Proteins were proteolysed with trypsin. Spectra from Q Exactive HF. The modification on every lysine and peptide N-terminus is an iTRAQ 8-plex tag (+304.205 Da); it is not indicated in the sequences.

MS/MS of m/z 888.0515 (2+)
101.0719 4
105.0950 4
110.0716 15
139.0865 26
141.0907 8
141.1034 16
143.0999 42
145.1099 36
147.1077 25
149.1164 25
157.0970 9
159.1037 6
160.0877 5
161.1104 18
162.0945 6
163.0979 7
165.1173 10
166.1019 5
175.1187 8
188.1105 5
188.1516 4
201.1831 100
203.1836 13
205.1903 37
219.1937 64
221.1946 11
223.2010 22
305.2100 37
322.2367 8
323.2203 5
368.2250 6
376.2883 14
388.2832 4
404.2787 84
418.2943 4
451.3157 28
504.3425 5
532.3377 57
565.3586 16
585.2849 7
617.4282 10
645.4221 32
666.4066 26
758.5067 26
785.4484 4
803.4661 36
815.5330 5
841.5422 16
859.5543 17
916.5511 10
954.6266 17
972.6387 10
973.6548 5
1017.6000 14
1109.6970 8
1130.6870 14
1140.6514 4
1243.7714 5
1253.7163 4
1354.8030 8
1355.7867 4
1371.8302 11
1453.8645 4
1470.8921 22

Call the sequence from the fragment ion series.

The precursor ion at m/z 888.0515 carries charge 2+, so its neutral mass is 1774.088 Da.

y fragments, read from the C-terminus, starting with one water and one proton (19.018):
y1 451.3157: +432.2979 = K(+304.21)
y2 565.3586: +114.0429 = N
y3 666.4066: +101.0480 = T
y4 803.4661: +137.0595 = H
y5 916.5511: +113.0850 = L/I
y6 1017.6000: +101.0489 = T
y7 1130.6870: +113.0870 = L/I
y8 1243.7714: +113.0844 = L/I
y9 1371.8302: +128.0588 = Q
Subtracting the last y ion from MH+: 403.27 = V with the terminal +304.21

b series read N-terminus first; origin at a proton (1.007):
b1 404.2787: +403.2714 = V with the terminal +304.21
b2 532.3377: +128.0590 = Q
b3 645.4221: +113.0844 = L/I
b4 758.5067: +113.0846 = L/I
b5 859.5543: +101.0476 = T
b6 972.6387: +113.0844 = L/I
b7 1109.6970: +137.0583 = H
The last b ion falls 647.39 short of MH+ minus water, which corresponds to an unread stretch

The spectrum is assigned to VQILTIHTNK, calculated mass 1774.093 Da. Caveat: nothing in these steps tells L from I.

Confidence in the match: 0.99
Matched peaks:
451.32,y1
565.36,y2
666.41,y3
803.47,y4
916.55,y5
1017.60,y6
1130.69,y7
1243.77,y8
1371.83,y9
404.28,b1
532.34,b2
645.42,b3
758.51,b4
859.55,b5
972.64,b6
1109.70,b7
785.45,y4-H2O
1354.80,y9-NH3
841.54,b5-H2O
954.63,b6-H2O
376.29,a1
504.34,a2
617.43,a3
101.07,imm(Q)
110.07,imm(H)
305.21,intact tag